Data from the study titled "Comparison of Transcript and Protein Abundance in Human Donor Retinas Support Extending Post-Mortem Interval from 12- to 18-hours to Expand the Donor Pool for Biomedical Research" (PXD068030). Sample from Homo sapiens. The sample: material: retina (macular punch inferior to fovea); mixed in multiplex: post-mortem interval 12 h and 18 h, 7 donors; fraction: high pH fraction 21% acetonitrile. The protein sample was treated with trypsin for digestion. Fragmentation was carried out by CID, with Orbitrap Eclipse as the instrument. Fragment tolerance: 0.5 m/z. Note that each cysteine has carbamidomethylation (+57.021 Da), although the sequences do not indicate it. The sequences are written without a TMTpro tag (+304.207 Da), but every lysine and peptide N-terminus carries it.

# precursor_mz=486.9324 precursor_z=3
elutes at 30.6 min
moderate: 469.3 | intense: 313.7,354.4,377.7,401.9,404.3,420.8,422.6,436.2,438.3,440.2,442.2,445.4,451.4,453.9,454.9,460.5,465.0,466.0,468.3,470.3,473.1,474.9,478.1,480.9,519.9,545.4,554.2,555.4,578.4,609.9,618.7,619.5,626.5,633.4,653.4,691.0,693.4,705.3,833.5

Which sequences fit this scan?
HLAQCLQER (confidence 98%)

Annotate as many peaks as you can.
442.2  b1
480.9  precursor-H2O+++
545.4  y4
705.3  y5
833.5  y6
377.7  b4++
578.4  b7++
313.7  b3++
626.5  b3

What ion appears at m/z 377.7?
That peak, m/z 377.7, is b4++: the first 4 residues (HLAQ), charge 2+.